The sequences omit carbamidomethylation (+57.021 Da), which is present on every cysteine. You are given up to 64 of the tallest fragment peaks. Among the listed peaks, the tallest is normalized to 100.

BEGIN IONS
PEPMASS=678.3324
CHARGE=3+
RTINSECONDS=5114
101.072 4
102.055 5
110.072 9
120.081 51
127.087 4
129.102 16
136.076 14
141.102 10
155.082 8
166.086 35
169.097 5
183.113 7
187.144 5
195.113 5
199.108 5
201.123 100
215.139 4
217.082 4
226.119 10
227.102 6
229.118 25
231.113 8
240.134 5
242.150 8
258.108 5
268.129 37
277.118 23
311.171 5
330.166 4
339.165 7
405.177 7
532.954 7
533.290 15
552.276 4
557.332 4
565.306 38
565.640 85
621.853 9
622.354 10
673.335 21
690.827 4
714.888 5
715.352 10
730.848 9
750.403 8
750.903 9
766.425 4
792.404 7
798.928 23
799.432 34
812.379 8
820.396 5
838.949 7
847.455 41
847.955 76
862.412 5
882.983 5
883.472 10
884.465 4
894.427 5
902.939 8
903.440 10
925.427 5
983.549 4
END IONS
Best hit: DLTDTGSHEAATKAVLQEF
Chance of being right: 0.60
Runners-up: n/a
Peak labels: Imm-Q 101.072, Imm-E 102.055, Imm-H 110.072, Imm-F 120.081, y1 166.086, a2 201.123, b2 229.118, y2-H2O 277.118, b3 330.166, y3-H2O 405.177, b14-H2O(2+) 690.827, y17-NH3(2+) 894.427, y17(2+) 902.939, y17(2+) M+1 903.440

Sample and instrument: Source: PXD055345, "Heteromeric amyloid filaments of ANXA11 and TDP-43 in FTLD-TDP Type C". Sample from Homo sapiens. Sarkosyl-insoluble filaments were extracted from cortex of individuals with FTLD-TDP Type C and analysed by chymotryptic peptide mass spectrometry. The aim was to identify the proteins that make up the filaments, including ANXA11 together with TDP-43. Runs are STAGE-tip peptide fractions from two individuals. Experimental condition: material: prefrontal cortex, sarkosyl-insoluble filament extract; clinical group: FTLD-TDP type C; extract: sarkosyl-insoluble, chymotrypsin digest; fraction: 3. The peptides come from proteins digested with chymotrypsin. Mass spectrometer Q Exactive Plus, fragmentation HCD.